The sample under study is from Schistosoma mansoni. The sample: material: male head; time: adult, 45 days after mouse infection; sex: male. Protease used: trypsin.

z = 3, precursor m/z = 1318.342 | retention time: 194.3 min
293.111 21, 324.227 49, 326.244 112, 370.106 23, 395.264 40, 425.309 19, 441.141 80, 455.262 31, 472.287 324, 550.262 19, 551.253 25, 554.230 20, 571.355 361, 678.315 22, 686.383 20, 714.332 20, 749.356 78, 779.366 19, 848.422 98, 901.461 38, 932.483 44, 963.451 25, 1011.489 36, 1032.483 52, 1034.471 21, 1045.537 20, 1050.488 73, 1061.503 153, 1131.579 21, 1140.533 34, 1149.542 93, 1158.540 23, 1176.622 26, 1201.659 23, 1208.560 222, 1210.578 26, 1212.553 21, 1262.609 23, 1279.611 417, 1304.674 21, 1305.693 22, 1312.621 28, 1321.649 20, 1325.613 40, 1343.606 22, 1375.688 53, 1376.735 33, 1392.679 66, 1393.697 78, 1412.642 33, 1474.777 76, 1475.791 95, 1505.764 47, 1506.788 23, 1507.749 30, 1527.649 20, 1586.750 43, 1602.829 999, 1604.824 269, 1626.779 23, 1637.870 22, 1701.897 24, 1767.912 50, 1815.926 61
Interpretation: LLVVSDPLSDHQAVYEANSVNVPLIAFC[+57.0215]NTDVPLSR
P(correct): 99%
Modifications: carbamidomethylation on C28
Elemental formula: C175H278N46O56S
Calculated mass: 3952.0041 Da
Bond coverage: 18 of 35
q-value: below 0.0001
Protein's organism: Schistosoma mansoni
Neutral mass: 3952.004 Da
Order not shown by the fragments: L1-V3, S5-H11, A13-V14, E16-V20, N29-T30, P33-R36
Interpreted peaks: {"293.111": "int YE", "324.227": "int PLI", "326.244": "b3", "395.264": "int PLIA", "425.309": "b4", "455.262": "y4-NH3", "472.287": "y4", "550.262": "int PLSDH", "571.355": "y5", "678.315": "int PLSDHQ", "686.383": "y6", "901.461": "y8", "1011.489": "b19-NH3^2", "1061.503": "y9", "1176.622": "b11", "1208.560": "y10", "1279.611": "y11", "1304.674": "b12", "1375.688": "y12-NH3", "1392.679": "y12", "1474.777": "b14", "1475.791": "b14 M+1", "1505.764": "y13", "1602.829": "y14", "1637.870": "b15", "1701.897": "y15", "1815.926": "y16"}